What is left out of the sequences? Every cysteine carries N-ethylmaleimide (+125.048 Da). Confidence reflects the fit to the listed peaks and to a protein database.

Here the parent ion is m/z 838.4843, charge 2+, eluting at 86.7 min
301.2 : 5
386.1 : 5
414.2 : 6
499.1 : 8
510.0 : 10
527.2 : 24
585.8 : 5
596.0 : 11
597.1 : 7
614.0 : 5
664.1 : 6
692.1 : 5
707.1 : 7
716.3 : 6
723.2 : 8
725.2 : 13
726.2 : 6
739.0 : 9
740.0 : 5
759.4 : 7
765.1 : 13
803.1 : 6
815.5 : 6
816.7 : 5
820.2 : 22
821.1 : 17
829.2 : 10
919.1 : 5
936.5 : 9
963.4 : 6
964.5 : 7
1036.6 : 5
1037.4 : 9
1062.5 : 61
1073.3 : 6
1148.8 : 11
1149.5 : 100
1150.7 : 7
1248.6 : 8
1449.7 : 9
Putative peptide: IISNVSPTVTYAGLLK
Probability: 90%
PTMs: none
Formula: C77H130N18O23
Calculated monoisotopic mass: 1674.9556 Da
Intensity explained: 51%
Cleavages seen: 4 of 15
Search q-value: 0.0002
Precursor neutral mass: 1674.954 Da
Residues whose order the peaks leave open: S3-N4, P7-K16
Fragment ions: 1149.5 (y11); 1062.5 (y10); 527.2 (b5); 725.2 (y14++); 829.2 (prec-H2O++); 1449.7 (y14); 499.1 (a5); 1248.6 (y12); 1150.7 (y11 isotope); 716.3 (y14-H2O++)

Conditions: Proteins were subjected to digestion with trypsin. Run on Orbitrap Fusion Lumos, fragmented with CID. The fragment scans are low resolution (about ±0.5 m/z).